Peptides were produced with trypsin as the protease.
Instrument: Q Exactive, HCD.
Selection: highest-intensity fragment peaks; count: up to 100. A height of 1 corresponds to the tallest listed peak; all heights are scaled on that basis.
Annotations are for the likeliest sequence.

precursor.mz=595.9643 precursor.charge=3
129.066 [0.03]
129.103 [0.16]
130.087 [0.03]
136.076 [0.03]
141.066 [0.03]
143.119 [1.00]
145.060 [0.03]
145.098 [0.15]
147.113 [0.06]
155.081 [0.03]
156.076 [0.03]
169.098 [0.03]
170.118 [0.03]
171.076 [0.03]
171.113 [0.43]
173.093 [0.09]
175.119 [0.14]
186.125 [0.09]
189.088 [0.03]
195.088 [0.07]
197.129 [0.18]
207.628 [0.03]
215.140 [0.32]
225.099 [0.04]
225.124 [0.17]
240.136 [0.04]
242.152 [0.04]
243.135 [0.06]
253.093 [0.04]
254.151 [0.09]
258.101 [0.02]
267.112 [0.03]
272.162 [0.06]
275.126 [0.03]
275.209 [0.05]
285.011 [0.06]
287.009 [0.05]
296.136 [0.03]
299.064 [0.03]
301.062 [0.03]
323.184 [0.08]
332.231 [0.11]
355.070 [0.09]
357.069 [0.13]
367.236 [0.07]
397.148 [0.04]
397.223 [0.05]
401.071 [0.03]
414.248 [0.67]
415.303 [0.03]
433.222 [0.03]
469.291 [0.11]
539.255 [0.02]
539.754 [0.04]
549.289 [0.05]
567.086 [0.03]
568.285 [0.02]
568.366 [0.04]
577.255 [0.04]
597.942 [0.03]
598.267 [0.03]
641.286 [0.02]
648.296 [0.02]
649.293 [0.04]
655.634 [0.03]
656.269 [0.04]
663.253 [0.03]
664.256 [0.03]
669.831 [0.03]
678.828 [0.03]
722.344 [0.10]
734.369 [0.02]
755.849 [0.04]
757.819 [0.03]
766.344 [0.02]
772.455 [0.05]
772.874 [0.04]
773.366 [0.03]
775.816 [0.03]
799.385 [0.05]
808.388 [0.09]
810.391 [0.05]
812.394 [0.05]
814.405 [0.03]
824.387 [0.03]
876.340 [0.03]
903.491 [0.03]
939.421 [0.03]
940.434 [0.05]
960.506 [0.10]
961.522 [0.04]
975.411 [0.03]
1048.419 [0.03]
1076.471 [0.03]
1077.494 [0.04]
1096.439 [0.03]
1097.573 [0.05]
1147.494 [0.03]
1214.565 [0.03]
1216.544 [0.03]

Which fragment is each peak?
129.103,y1-18
130.087,y1-17
143.119,a2
147.113,y1
171.113,b2
242.152,b3
254.151,int VAT-18
272.162,int VAT
275.209,y2
323.184,int HGK
332.231,y3
397.148,int GSDH
469.291,y4
549.289,y10^2
568.366,y5
669.831,y13-18^2
678.828,y13^2
722.344,y14^2
772.455,y7
772.874,y15^2
799.385,y16-18^2
808.388,y16^2
903.491,y8
960.506,y9
1097.573,y10

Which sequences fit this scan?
{"AVATSGSDHGMGFVHGKK": "99%"}

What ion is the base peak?
The signal at m/z 143.119 corresponds to a2, namely the first 2 residues (AV), charge 1+, minus CO.

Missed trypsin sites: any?
1 missed, following K17.

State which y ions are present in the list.
y1, y2, y3, y4, y5, y7, y8, y9, y10, y13, y14, y15 and y16.

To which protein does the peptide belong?
PpiC domain-containing protein (kuste3099, Q1Q1H0, Kuenenia stuttgartiensis), residues 119 to 136 (shared; other genes: 1).